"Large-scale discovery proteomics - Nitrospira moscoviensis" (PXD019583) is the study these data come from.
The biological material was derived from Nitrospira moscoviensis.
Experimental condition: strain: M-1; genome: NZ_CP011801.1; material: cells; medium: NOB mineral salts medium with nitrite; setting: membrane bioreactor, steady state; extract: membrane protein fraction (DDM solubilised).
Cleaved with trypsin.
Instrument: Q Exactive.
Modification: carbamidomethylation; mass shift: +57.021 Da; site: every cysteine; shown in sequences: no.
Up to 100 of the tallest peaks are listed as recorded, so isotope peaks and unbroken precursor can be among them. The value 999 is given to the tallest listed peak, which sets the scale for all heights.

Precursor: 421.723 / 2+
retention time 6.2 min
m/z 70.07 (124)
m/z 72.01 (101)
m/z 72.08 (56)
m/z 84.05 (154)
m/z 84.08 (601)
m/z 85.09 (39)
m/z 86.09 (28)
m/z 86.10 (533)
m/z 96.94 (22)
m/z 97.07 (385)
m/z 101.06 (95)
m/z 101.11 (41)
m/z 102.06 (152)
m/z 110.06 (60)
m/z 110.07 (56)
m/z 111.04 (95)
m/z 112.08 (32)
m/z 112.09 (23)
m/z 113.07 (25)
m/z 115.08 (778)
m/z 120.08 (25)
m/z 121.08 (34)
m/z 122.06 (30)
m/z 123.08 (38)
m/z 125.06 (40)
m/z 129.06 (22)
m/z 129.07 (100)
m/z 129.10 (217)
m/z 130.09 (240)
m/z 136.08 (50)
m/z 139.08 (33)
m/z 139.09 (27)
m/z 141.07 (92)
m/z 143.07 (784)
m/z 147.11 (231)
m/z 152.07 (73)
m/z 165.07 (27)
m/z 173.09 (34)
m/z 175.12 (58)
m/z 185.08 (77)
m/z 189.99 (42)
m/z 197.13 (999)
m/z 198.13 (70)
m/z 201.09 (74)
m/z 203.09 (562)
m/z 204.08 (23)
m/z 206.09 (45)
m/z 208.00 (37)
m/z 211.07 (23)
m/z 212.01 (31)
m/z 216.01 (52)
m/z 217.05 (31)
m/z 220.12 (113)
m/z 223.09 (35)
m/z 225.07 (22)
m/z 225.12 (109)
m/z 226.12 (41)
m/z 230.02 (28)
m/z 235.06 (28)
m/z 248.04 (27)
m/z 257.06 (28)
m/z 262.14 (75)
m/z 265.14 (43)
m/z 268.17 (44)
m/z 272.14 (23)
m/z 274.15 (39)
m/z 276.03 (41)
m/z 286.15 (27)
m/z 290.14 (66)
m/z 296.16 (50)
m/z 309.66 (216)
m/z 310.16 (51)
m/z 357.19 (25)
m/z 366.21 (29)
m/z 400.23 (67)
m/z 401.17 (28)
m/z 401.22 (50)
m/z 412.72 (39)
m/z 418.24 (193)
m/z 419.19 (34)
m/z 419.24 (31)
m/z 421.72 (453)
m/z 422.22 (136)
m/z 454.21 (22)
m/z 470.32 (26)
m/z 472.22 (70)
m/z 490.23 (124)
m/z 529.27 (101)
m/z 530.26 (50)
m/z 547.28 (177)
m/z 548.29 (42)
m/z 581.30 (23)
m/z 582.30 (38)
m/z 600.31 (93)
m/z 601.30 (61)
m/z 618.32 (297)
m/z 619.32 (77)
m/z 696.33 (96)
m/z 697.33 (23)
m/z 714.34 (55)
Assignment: [Gln->pyro-Glu]-QLAERDK
Conf.: 0.99
PTMs: cyclisation to pyroglutamate on the N-terminus
Calculated mass: 841.4294 Da
Explained intensity: 54%
Backbone bonds with an ion: 6 of 6
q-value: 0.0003
Peak assignments:
147.11: y1+ +K
262.14: y2+ +D
418.24: y3+ +R
547.28: y4+ +E
274.15: y4++
618.32: y5+ +A
309.66: y5++
366.21: y6++ +L
225.12: b2+ +[Gln->pyro-Glu]-QL
296.16: b3+ +A
581.30: b5+ +ER
696.33: b6+ +D
129.10: y1-H2O+
130.09: y1-NH3+
400.23: y3-H2O+
401.22: y3-NH3+
529.27: y4-H2O+
530.26: y4-NH3+
265.14: y4-H2O++
600.31: y5-H2O+
601.30: y5-NH3+
84.05: a1+
197.13: a2+
268.17: a3+
412.72: p-H2O++
421.72: p++
357.19: internal AER
472.22: internal AERD
84.08: K-NH3 immonium
86.10: L/I immonium
101.11: K immonium
102.06: E immonium
112.09: R-NH3 immonium
85.09: K-NH3 immonium iso1
198.13: a2+ iso1
310.16: y5++ iso1
419.24: y3+ iso1
422.22: p++ iso1
548.29: y4+ iso1
619.32: y5+ iso1
697.33: b6+ iso1